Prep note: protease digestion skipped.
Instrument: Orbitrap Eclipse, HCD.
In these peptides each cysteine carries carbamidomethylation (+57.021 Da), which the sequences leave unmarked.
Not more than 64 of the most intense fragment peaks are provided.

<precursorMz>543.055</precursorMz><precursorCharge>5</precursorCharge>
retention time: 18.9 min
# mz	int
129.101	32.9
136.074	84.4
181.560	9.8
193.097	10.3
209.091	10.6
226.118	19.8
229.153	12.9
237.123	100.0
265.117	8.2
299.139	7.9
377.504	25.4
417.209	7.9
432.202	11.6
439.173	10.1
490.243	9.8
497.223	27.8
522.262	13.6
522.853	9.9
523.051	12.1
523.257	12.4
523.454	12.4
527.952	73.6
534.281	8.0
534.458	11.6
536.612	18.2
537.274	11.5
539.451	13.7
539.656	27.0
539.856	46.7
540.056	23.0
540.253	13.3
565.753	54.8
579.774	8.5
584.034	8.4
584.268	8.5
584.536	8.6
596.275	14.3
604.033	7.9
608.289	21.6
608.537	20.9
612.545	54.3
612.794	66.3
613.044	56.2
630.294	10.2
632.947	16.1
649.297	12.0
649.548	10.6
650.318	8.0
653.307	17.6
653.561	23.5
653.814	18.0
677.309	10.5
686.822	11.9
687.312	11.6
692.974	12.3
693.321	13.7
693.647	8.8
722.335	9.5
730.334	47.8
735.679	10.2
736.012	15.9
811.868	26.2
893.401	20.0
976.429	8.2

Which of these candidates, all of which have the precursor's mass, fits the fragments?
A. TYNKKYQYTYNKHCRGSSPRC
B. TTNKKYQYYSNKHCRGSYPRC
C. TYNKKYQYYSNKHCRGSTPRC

C, TYNKKYQYYSNKHCRGSTPRC. b and y ions that find a matching peak: 6 for A, 1 for B and 13 for C.

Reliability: 99%
Fragment matches: y3 432.20, y6 677.31, y7(2+) 417.21, y8(2+) 497.22, y9(2+) 565.75, y9(3+) 377.50, y11(2+) 686.82, y12(2+) 730.33, y13(2+) 811.87, y14(2+) 893.40, y16(3+) 692.97, y17(3+) 735.68, b2 265.12, a2 237.12, precursor-H2O(5+) 539.45, precursor-NH3(5+) 539.66, Y immonium 136.07, precursor-NH3(5+) iso1 539.86, precursor-NH3(5+) iso2 540.06, precursor-NH3(5+) iso3 540.25, y17(3+) iso1 736.01